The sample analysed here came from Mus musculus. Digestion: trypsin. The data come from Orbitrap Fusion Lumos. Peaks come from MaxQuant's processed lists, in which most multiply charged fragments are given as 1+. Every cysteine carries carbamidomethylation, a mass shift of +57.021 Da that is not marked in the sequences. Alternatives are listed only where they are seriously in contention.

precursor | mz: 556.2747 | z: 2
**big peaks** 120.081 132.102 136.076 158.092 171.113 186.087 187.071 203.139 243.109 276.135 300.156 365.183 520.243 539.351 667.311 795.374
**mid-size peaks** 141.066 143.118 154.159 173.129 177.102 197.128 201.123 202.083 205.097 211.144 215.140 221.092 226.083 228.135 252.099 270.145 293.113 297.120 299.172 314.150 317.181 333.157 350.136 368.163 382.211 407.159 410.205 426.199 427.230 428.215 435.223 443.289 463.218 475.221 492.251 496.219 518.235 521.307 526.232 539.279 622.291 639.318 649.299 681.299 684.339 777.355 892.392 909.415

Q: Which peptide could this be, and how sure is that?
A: {"LGEYGFQNAL": "95%", "LGEYGFQNAI": "5%"}
Mass alone cannot separate the I and L versions.

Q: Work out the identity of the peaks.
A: 120.081 immonium F, 132.102 y1, 136.076 immonium Y, 143.118 a2, 158.092 int. NA-CO, 171.113 b2, 177.102 int. GF-CO, 186.087 int. NA, 187.071 int. GE, 203.139 y2, 205.097 int. GF, 221.092 int. YG, 243.109 int. QN, 276.135 int. FQ, 293.113 int. EY, 299.172 y3-H2O, 300.156 b3, 317.181 y3, 333.157 int. GFQ, 350.136 int. GEY, 368.163 int. YGF, 407.159 int. GEYG, 427.230 y4-H2O, 428.215 y4-NH3, 435.223 a4, 463.218 b4, 496.219 int. YGFQ, 520.243 b5, 639.318 a6, 649.299 b6-H2O, 667.311 b6, 777.355 b7-H2O, 795.374 b7, 892.392 b8-NH3, 909.415 b8

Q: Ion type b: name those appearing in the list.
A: b2, b3, b4, b5, b6, b7 and b8.